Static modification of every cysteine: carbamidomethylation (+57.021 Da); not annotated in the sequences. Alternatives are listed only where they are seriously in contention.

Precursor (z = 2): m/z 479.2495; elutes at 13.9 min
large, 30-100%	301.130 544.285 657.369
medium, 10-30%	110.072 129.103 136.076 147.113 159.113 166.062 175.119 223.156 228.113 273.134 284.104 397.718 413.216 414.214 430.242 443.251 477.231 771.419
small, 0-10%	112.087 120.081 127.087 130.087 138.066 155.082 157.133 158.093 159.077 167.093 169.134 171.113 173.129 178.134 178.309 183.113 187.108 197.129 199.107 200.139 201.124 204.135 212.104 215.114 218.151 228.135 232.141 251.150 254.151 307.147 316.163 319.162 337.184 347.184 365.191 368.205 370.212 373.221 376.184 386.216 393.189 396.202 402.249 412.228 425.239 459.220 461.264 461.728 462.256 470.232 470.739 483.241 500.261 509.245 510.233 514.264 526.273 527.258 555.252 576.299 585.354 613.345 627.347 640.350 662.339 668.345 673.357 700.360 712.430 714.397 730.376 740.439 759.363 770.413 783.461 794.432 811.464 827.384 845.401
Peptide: YHINPTGR
Confidence: secure, 99%
Other contenders: none close
PTMs: none
Share of listed intensity explained: 61%
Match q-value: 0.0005
Measured neutral mass: 956.484 Da
Marked peaks: 110.072: Imm-H, 112.087: Imm-R-NH3, 136.076: Imm-Y, 158.093: y1-NH3, 159.077: internal TG, 171.113: internal PT-CO, 175.119: y1, 199.107: internal PT, 200.139: internal IN-CO, 212.104: internal NP, 215.114: y2-NH3, 223.156: internal HI-CO, 228.135: internal IN, 232.141: y2, 251.150: internal HI, 273.134: a2, 301.130: b2, 316.163: y3-NH3, 386.216: a3, 396.202: b3-H2O, 397.718: y7²⁺, 412.228: y4-H2O, 413.216: y4-NH3, 414.214: b3, 430.242: y4, 470.739: precursor-NH3²⁺, 526.273: y5-H2O, 527.258: y5-NH3, 544.285: y5, 657.369: y6, 794.432: y7

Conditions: Digestion: trypsin. MS/MS on Orbitrap Fusion Lumos, fragmentation by HCD.